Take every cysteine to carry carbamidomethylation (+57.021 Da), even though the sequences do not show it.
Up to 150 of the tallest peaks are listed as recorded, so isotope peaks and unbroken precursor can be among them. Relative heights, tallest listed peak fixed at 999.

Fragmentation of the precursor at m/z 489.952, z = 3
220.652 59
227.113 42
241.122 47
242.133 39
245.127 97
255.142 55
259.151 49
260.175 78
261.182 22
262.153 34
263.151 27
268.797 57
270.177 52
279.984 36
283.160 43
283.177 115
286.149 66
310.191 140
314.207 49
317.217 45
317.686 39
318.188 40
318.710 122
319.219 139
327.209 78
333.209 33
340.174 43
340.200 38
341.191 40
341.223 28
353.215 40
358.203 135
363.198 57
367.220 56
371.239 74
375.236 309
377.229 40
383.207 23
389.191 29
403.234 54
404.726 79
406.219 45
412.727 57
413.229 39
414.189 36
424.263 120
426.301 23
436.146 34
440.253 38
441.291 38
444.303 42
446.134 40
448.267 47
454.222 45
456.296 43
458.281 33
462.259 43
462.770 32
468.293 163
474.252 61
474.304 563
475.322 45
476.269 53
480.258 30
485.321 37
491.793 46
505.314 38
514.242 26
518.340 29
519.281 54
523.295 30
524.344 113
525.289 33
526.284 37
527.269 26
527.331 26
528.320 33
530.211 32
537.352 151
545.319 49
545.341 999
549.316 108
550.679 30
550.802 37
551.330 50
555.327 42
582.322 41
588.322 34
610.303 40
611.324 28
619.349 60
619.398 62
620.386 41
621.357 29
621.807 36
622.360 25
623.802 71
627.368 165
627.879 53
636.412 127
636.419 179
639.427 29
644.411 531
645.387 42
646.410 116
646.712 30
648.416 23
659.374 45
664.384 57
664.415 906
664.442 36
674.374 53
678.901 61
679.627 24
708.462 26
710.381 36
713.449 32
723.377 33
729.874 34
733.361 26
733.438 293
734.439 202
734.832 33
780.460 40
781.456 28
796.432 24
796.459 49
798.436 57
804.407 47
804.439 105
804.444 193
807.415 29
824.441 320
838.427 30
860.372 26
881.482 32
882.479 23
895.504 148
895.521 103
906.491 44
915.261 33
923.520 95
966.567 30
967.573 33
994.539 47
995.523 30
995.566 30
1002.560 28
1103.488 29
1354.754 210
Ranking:
1. LTRPPVCVAVISR (prob. 99%)
Mods: only the fixed ones; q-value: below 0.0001; Species: Caulobacter vibrioides; Order not fixed by the main ion series: S12-R13
Annotation:
ion	m/z
y(2)-17	245.127
y(2)	262.153
b(5)(2+)	283.177
y(3)-17	358.203
b(3)	371.239
y(3)	375.236
b(7)(2+)	412.727
b(7)(2+) 13C	413.229
y(4)-18	456.296
b(8)(2+)	462.259
b(4)	468.293
y(4)	474.304
int PVCVA	527.269
y(5)-18	527.331
y(5)-17	528.320
y(5)	545.341
y(10)(2+)	549.316
y(11)(2+)	627.368
a(6)	636.419
y(6)	644.411
b(6)-18	646.410
b(6)	664.415
y(7)	804.439
b(7)-17	807.415
b(7)	824.441
a(8)	895.521
b(8)-17	906.491
b(8)	923.520
b(9)	994.539
y(12)	1354.754

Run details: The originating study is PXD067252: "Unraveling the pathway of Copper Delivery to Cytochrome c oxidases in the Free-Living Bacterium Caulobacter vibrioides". The sample is from Caulobacter vibrioides NA1000. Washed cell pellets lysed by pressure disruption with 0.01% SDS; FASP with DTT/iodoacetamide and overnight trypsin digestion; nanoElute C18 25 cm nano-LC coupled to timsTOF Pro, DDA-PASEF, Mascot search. Conditions of this sample: strain: NA1000; material: whole cells. Digestion was done with trypsin. The mass spectrometer used for acquisition was timsTOF Pro.